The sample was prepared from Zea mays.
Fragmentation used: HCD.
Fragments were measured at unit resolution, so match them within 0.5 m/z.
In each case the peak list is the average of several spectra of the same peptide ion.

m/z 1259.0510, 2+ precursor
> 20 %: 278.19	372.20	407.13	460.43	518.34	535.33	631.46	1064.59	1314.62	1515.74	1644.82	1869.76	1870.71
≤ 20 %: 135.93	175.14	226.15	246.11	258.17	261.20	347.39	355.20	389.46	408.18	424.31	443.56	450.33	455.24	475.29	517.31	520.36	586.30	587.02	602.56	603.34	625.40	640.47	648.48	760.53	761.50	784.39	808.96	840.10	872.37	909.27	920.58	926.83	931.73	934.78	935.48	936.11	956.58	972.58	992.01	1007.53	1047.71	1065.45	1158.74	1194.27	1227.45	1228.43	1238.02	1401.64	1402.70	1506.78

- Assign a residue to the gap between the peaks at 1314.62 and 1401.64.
  That is a gap of 87.02, so it matches serine (S) (residue mass 87.03).

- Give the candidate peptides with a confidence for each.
  YNEQIPQENSSYGSC[+57.0215]NADITAR
Certainty: very strong

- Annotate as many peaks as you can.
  [(175.14, "y1"), (246.11, "y2"), (261.20, "b2-NH3"), (278.19, "b2"), (347.39, "y3"), (407.13, "b3"), (408.18, "b3 iso1"), (460.43, "y4"), (517.31, "b4-H2O"), (518.34, "b4-NH3"), (535.33, "b4"), (631.46, "b5-NH3"), (648.48, "b5"), (760.53, "y7"), (761.50, "y7 iso1"), (920.58, "y8"), (935.48, "y17++"), (992.01, "y18++"), (1007.53, "y9"), (1064.59, "y10"), (1065.45, "y10 iso1"), (1314.62, "y12"), (1401.64, "y13"), (1402.70, "y13 iso1"), (1515.74, "y14"), (1644.82, "y15"), (1869.76, "y17"), (1870.71, "y17 iso1")]

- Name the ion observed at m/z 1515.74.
  You are looking at y14 at m/z 1515.74, which corresponds to the last 14 residues (NSSYGSCNADITAR), charge 1+.